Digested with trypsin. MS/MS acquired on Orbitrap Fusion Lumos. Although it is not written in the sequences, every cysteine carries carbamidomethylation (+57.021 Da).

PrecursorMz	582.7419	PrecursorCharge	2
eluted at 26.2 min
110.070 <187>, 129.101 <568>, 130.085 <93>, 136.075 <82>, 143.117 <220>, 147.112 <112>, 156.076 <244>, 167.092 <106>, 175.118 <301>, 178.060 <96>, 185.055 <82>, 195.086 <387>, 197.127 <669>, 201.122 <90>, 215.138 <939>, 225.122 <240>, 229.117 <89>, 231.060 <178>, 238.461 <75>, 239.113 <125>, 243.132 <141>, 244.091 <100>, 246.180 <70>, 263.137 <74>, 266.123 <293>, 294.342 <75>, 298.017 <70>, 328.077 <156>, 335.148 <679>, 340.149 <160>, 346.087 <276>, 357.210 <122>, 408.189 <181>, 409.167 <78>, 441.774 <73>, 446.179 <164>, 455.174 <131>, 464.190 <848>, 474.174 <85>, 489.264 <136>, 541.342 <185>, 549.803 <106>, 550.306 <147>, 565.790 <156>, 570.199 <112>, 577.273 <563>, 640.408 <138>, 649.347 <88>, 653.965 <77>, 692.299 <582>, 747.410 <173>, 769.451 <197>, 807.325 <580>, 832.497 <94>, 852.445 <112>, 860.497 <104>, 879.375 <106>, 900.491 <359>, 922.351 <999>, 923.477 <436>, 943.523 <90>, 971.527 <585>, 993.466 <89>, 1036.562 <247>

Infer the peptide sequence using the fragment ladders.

Neutral precursor mass: 1163.469 Da, from m/z 582.7419 at charge 2+.

The y series is read from the C-terminus and starts from water plus a proton (19.018):
y1 175.118: +156.100 = R
y2 335.148: +160.030 = C(+57.02)
y3 464.190: +129.042 = E
y4 577.273: +113.083 = L/I
y5 692.299: +115.026 = D
y6 807.325: +115.026 = D
y7 922.351: +115.026 = D
The gap from the last y ion to the whole peptide (MH+) is 242.13, which corresponds to perhaps E + L/I, or K + N (order unknown)

Together the steps give {242.13}DDDLECR, with each open stretch written as its mass. Mass does not tell L from I, so L stands for either.

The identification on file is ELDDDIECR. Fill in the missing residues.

EL accounts for the 242.13 gap (calc. 242.127).
The whole peptide comes to 1163.476 Da, against 1163.469 measured.

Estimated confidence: very strong, 99%
Annotated peaks: 175.118 is y1, 201.122 is internal LD-CO, 215.138 is a2, 225.122 is b2-H2O, 229.117 is internal LD, 231.060 is internal DD, 243.132 is b2, 335.148 is y2, 340.149 is b3-H2O, 346.087 is internal DDD, 446.179 is y3-H2O, 455.174 is b4-H2O, 464.190 is y3, 570.199 is b5-H2O, 577.273 is y4, 692.299 is y5, 807.325 is y6, 922.351 is y7